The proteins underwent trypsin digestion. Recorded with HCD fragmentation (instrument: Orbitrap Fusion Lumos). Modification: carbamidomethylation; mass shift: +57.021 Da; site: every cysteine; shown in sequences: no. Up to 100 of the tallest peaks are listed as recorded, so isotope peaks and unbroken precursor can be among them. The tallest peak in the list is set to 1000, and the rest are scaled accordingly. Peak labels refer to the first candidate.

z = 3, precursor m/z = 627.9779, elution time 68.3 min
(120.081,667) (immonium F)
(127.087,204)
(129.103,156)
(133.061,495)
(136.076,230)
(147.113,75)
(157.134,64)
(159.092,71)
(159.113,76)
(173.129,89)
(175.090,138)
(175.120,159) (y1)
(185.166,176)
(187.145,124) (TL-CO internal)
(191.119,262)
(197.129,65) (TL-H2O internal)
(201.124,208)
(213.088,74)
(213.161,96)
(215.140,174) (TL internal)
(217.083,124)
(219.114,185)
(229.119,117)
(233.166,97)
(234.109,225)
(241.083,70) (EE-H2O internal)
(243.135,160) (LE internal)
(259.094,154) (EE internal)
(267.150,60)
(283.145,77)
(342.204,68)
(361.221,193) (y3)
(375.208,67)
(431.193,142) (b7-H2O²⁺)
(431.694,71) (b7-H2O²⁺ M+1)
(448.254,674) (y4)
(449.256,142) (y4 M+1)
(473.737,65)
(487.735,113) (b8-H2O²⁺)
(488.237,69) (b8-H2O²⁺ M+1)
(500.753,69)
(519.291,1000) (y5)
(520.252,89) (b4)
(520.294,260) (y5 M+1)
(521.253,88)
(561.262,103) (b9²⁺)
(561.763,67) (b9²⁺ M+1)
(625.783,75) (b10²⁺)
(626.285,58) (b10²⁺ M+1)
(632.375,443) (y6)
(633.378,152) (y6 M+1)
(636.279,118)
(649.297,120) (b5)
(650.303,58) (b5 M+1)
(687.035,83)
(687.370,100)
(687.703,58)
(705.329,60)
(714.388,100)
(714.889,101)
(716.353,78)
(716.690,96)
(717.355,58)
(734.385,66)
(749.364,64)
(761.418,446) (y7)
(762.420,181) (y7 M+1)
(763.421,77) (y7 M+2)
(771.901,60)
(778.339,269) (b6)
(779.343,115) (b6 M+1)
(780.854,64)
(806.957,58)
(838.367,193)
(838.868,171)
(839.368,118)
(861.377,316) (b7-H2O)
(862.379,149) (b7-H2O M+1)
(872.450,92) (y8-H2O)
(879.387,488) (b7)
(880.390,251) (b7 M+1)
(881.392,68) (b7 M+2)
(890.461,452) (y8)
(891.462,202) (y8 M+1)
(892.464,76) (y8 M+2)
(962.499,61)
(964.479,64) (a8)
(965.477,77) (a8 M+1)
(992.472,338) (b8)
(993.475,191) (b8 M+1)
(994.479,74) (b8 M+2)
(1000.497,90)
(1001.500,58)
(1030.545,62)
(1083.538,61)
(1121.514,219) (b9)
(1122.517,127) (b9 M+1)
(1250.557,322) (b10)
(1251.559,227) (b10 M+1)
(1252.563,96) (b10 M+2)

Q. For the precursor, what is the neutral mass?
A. The expression (m/z − 1.00728) × 3 evaluates to 1880.912 Da.

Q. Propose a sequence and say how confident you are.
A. RTFDEETLEELASSVR (99%)

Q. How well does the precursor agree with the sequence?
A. Expected m/z 627.9778; deviation +0.2 ppm.